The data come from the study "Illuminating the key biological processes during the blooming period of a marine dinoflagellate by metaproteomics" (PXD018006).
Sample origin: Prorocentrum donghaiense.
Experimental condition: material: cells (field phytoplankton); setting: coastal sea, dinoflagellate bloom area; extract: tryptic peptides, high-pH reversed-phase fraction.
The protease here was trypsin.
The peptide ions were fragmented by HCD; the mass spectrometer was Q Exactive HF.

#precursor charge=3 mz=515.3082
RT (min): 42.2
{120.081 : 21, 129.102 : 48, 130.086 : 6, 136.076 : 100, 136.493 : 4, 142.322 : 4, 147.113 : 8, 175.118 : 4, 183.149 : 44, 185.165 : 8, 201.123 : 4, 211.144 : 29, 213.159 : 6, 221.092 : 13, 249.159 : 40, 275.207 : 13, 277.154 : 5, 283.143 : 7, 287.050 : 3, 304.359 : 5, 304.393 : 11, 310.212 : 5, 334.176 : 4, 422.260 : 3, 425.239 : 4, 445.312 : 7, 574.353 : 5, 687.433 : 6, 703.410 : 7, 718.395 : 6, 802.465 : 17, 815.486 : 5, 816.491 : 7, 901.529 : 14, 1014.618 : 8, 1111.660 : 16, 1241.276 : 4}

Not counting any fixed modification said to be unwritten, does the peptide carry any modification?
None to report.

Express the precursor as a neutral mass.
1542.903 Da; that is (m/z − 1.00728) times 3.

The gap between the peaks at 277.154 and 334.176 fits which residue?
Difference 57.022, in line with glycine (G) (residue mass 57.021).

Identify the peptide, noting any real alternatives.
LYGVPLVDLEGIKK - 0.99

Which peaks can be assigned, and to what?
129.102,y1-H2O
130.086,y1-NH3
136.076,Y immonium
147.113,y1
183.149,int. PL-CO
185.165,int. LV-CO
211.144,int. PL
213.159,int. LV
221.092,int. YG
249.159,a2
275.207,y2
277.154,b2
310.212,int. VPL
334.176,b3
425.239,int. PLVD
445.312,y4
574.353,y5
687.433,y6
802.465,y7
901.529,y8
1014.618,y9
1111.660,y10

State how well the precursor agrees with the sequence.
The calculated m/z equals 515.3080; accordingly, the error equals +0.4 ppm.

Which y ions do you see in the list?
y1, y2, y4, y5, y6, y7, y8, y9 and y10.

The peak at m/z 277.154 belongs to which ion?
Peak m/z 277.154 -> b2: the first 2 residues (LY), charge 1+.